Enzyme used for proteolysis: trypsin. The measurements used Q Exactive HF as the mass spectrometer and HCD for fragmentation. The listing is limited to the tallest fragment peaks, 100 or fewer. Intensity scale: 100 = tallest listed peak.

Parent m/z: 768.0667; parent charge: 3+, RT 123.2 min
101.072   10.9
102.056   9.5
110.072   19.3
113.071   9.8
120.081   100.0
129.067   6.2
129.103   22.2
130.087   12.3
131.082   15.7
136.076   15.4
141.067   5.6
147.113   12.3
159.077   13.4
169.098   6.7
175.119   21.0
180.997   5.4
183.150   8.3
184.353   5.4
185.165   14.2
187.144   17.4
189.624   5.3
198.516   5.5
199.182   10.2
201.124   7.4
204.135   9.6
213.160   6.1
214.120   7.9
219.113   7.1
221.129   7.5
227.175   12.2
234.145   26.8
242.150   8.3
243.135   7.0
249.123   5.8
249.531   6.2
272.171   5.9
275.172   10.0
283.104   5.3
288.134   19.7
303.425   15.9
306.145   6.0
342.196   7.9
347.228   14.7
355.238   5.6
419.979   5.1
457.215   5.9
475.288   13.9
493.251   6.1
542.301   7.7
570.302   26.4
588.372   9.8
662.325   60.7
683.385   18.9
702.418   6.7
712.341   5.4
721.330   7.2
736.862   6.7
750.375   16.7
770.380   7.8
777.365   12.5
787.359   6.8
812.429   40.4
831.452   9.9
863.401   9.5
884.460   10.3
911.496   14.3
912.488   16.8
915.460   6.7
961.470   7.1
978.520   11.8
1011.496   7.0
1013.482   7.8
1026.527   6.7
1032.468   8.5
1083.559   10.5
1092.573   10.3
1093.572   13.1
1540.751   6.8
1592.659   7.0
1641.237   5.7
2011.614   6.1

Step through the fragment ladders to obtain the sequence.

Converting the precursor at m/z 768.0667 (3+) to neutral mass gives 2301.178 Da.

y ladder, starting at 19.018 for water plus a proton, read from the C-terminus:
y1 147.113: +128.095 = K
y2 234.145: +87.032 = S
y3 347.228: +113.083 = L/I
y4 475.288: +128.060 = Q
y5 588.372: +113.084 = L/I
y6 702.418: +114.046 = N
y7 831.452: +129.034 = E
y8 978.520: +147.068 = F
y9 1092.573: +114.053 = N
Gap from the last y ion to MH+: 1209.61 = an unread stretch

b ions read from the N-terminal end; the starting point is a proton (1.007):
b 457.215: +456.208 = an unread stretch
b 570.302: +113.087 = L/I
b 683.385: +113.083 = L/I
b 812.429: +129.044 = E
b 911.496: +99.067 = V

Between the cleavages of b 911.496 and y 1092.573, by the precursor mass: 299.12 = an unread stretch

Putting the steps together: <456.208>LLEV<299.12>NFENLQLSK. This is not a full sequence. Leu and Ile weigh the same, so both are written L.

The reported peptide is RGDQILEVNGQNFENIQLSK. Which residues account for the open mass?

RGDQ accounts for the 456.208 gap (calc. 456.208).
NGQ accounts for the 299.12 gap (calc. 299.123).
Whole peptide: calculated 2301.171 Da, measured 2301.178.

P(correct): 0.99
Assigned peaks: y1 = 147.113, y2 = 234.145, y3 = 347.228, y4 = 475.288, y5 = 588.372, y6 = 702.418, y7 = 831.452, y8 = 978.520, y9 = 1092.573, b4 = 457.215, b5 = 570.302, b6 = 683.385, b6 2+ = 342.196, b7 = 812.429, b8 = 911.496, y1-H2O = 129.103, y1-NH3 = 130.087, a5 = 542.301, imm. Q = 101.072, imm. E = 102.056, imm. F = 120.081, y9 13C = 1093.572